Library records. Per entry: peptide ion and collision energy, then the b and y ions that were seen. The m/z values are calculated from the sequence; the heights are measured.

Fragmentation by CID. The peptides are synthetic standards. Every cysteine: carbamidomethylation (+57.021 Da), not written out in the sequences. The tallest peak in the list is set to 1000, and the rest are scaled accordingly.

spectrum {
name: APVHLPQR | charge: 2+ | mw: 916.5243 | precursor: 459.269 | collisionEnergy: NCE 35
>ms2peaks
169.10   137 [b2]
175.12   143 [y1]
203.12   11 [b4 2+]
257.16   50 [y4 2+]
268.17   61 [b3]
303.18   39 [y2]
308.18   18 [b6 2+]
325.69   808 [y5 2+]
372.21   86 [b7 2+]
375.22   415 [y6 2+]
400.23   1000 [y3]
405.22   311 [b4]
423.75   660 [y7 2+]
513.31   668 [y4]
518.31   530 [b5]
615.36   42 [b6]
650.37   762 [y5]
743.42   98 [b7]
749.44   286 [y6]
846.49   10 [y7]
}

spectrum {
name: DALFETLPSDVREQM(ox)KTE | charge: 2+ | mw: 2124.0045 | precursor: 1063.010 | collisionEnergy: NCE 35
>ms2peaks
300.16   6 [b3]
377.20   15 [y3]
447.22   28 [b4]
524.24   12 [y4]
576.27   32 [b5]
576.27   32 [y9 2+]
652.30   7 [y5]
668.31   41 [y11 2+]
677.31   83 [b6]
724.86   19 [y12 2+]
737.36   5 [b13 2+]
775.38   90 [y13 2+]
781.34   19 [y6]
790.40   117 [b7]
801.39   5 [b14 2+]
839.90   58 [y14 2+]
887.45   8 [b8]
913.44   112 [y15 2+]
937.44   83 [y7]
974.48   30 [b9]
989.48   224 [b17 2+]
1005.50   290 [y17 2+]
1036.51   376 [y8]
1089.51   41 [b10]
1151.54   33 [y9]
1188.58   28 [b11]
1238.57   37 [y10]
1335.62   1000 [y11]
1344.68   32 [b12]
1448.70   102 [y12]
1473.72   29 [b13]
1549.75   63 [y13]
1601.78   30 [b14]
1678.80   27 [y14]
1748.82   20 [b15]
1825.86   7 [y15]
1876.91   2 [b16]
1977.96   1 [b17]
}

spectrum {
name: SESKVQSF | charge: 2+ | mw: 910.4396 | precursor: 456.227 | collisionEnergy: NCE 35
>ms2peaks
166.09   158 [y1]
217.08   457 [b2]
253.12   271 [y2]
266.14   1 [b5 2+]
304.11   37 [b3]
330.17   7 [b6 2+]
348.19   6 [y6 2+]
373.69   42 [b7 2+]
381.18   56 [y3]
412.71   14 [y7 2+]
432.21   35 [b4]
480.25   23 [y4]
531.28   60 [b5]
608.34   68 [y5]
659.34   315 [b6]
695.37   1000 [y6]
746.37   196 [b7]
824.41   4 [y7]
}

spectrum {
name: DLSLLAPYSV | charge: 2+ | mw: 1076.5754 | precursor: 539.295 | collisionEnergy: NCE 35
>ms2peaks
205.12   19 [y2]
229.12   104 [b2]
316.15   17 [b3]
368.18   33 [y3]
465.23   87 [y4]
613.36   58 [b6]
649.36   52 [y6]
710.41   49 [b7]
762.44   26 [y7]
849.47   149 [y8]
873.47   10 [b8]
960.50   1000 [b9]
962.56   60 [y9]
}

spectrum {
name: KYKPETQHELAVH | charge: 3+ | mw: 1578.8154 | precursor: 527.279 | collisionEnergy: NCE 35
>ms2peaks
156.08   157 [y1]
220.14   2 [y4 2+]
255.15   35 [y2]
259.16   1 [b4 2+]
292.17   114 [b2]
323.68   4 [b5 2+]
326.18   41 [y3]
353.19   107 [y6 2+]
374.21   11 [b6 2+]
417.22   12 [y7 2+]
420.26   76 [b3]
438.23   18 [b7 2+]
439.27   114 [y4]
467.74   141 [y8 2+]
506.76   139 [b8 2+]
517.31   28 [b4]
532.26   11 [y9 2+]
568.31   121 [y5]
580.79   433 [y10 2+]
627.83   54 [b10 2+]
644.84   224 [y11 2+]
646.36   79 [b5]
663.35   317 [b11 2+]
705.37   189 [y6]
712.88   1000 [b12 2+]
726.37   885 [y12 2+]
747.40   28 [b6]
833.43   9 [y7]
875.46   43 [b7]
934.47   20 [y8]
1012.52   4 [b8]
1063.52   5 [y9]
1141.56   1 [b9]
1160.57   66 [y10]
1254.65   1 [b10]
1288.66   1 [y11]
1325.68   1 [b11]
}

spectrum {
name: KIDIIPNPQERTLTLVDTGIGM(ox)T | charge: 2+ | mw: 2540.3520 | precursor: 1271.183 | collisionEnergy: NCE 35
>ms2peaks
357.21   17 [b3]
437.21   23 [y4]
470.30   93 [b4]
494.23   50 [y5]
583.38   508 [b5]
595.28   360 [y6]
680.43   29 [b6]
697.37   12 [y13 2+]
703.39   11 [b12 2+]
710.30   167 [y7]
759.94   25 [b13 2+]
761.89   15 [y14 2+]
794.48   137 [b7]
809.37   129 [y8]
810.46   98 [b14 2+]
867.00   37 [b15 2+]
874.45   35 [y16 2+]
891.53   15 [b8]
916.54   220 [b16 2+]
922.46   69 [y9]
931.47   16 [y17 2+]
974.05   448 [b17 2+]
980.00   190 [y18 2+]
1019.59   71 [b9]
1023.50   71 [y10]
1024.57   265 [b18 2+]
1036.54   42 [y19 2+]
1053.08   284 [b19 2+]
1093.08   28 [y20 2+]
1109.63   944 [b20 2+]
1136.59   33 [y11]
1138.14   94 [b21 2+]
1148.63   160 [b10]
1150.59   94 [y21 2+]
1211.65   564 [b22 2+]
1237.63   24 [y12]
1304.73   56 [b11]
1393.74   145 [y13]
1405.78   65 [b12]
1518.86   258 [b13]
1522.78   67 [y14]
1619.91   88 [b14]
1650.84   10 [y15]
1733.00   311 [b15]
1747.89   247 [y16]
1832.06   540 [b16]
1861.93   46 [y17]
1947.09   623 [b17]
1958.99   1000 [y18]
}

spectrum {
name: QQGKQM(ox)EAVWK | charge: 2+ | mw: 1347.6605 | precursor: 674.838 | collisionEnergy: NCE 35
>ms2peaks
257.12   93 [b2]
314.15   58 [b3]
333.19   875 [y2]
359.17   96 [b6 2+]
390.19   24 [y6 2+]
432.26   260 [y3]
442.24   45 [b4]
454.22   44 [y7 2+]
503.30   694 [y4]
508.75   75 [b9 2+]
518.27   133 [y8 2+]
546.78   481 [y9 2+]
570.30   169 [b5]
601.78   1000 [b10 2+]
610.81   592 [y10 2+]
632.34   170 [y5]
717.33   24 [b6]
779.38   261 [y6]
846.38   197 [b7]
907.43   503 [y7]
917.41   64 [b8]
1016.48   417 [b9]
1035.53   82 [y8]
1092.55   537 [y9]
1202.56   243 [b10]
1220.61   80 [y10]
}

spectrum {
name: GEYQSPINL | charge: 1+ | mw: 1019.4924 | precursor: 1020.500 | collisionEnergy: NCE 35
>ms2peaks
350.13   13 [b3]
359.23   13 [y3]
456.28   1000 [y4]
478.19   15 [b4]
543.31   437 [y5]
565.23   158 [b5]
662.28   39 [b6]
671.37   134 [y6]
775.36   425 [b7]
834.44   244 [y7]
889.41   470 [b8]
963.48   3 [y8]
}